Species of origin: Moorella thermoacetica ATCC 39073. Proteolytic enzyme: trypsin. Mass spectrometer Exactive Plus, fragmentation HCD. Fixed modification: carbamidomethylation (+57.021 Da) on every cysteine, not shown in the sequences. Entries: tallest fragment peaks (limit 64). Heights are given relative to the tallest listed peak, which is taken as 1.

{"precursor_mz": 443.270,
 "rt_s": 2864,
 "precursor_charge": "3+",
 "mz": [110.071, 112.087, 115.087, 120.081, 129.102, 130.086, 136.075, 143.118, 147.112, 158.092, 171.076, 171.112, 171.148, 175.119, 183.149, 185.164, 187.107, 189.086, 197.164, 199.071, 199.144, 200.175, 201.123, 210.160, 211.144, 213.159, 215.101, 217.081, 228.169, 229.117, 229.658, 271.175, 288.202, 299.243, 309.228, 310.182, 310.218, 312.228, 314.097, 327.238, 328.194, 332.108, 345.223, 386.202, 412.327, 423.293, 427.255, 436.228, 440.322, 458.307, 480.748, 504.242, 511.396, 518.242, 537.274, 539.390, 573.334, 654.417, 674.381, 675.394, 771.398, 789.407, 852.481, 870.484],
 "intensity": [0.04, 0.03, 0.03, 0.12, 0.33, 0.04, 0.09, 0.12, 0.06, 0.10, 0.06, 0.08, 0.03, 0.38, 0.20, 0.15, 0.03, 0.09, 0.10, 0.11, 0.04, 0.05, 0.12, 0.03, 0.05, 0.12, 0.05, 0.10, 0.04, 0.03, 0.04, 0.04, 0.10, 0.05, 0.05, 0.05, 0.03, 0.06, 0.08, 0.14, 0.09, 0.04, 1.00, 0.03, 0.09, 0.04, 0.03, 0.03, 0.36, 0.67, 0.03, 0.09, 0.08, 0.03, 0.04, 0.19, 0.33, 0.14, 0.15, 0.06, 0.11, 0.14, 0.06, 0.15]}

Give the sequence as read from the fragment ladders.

With m/z 443.270 and charge 3+, the precursor has a neutral mass of 1326.788 Da.

Reading from the C-terminal end, the y series starts at water plus a proton (19.018):
y1 175.119: +156.101 = R
y2 288.202: +113.083 = L/I
y3 345.223: +57.021 = G
y4 458.307: +113.084 = L/I
y5 573.334: +115.027 = D
y6 674.381: +101.047 = T
y7 789.407: +115.026 = D
From the final y ion to the full peptide (MH+): 538.39 = an unresolved gap

b series | from N-terminus | start H+ (1.007):
b2 228.169: +227.162 = a mass that would fit K + V
b3 327.238: +99.069 = V
b4 440.322: +113.084 = L/I
b5 539.390: +99.068 = V
b6 654.417: +115.027 = D
b8 870.484: +216.067 = a mass that would fit D + T, or E + S

What the steps support is <gap 227.162>VLVDTDLGLR; they leave the rest open. L = Leu or Ile.

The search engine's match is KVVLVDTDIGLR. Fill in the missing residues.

227.162 = KV (calculated 227.163)
The peptide's calculated mass is 1326.787 Da.

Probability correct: 0.99
Ions assigned: 112.087 -> imm. R-NH3 | 143.118 -> internal IG-CO | 158.092 -> y1-NH3 | 171.112 -> internal IG | 171.148 -> internal VV-CO | 175.119 -> y1 | 185.164 -> internal VL-CO | 187.107 -> internal VD-CO | 189.086 -> internal DT-CO | 199.071 -> internal DT-H2O | 199.144 -> internal VV | 200.175 -> a2 | 201.123 -> internal DI-CO | 210.160 -> b2-H2O | 211.144 -> b2-NH3 | 213.159 -> internal VL | 215.101 -> internal VD | 217.081 -> internal DT | 228.169 -> b2 | 229.117 -> internal DI | 229.658 -> y4^2 | 271.175 -> y2-NH3 | 288.202 -> y2 | 299.243 -> a3 | 309.228 -> b3-H2O | 312.228 -> internal VVL | 314.097 -> internal DTD-H2O | 327.238 -> b3 | 328.194 -> y3-NH3 | 332.108 -> internal DTD | 345.223 -> y3 | 386.202 -> y7-H2O^2 | 412.327 -> a4 | 423.293 -> b4-NH3 | 427.255 -> internal VLVD | 436.228 -> y8-NH3^2 | 440.322 -> b4 | 458.307 -> y4 | 511.396 -> a5 | 539.390 -> b5 | 573.334 -> y5 | 654.417 -> b6 | 674.381 -> y6 | 771.398 -> y7-H2O | 789.407 -> y7 | 852.481 -> b8-H2O | 870.484 -> b8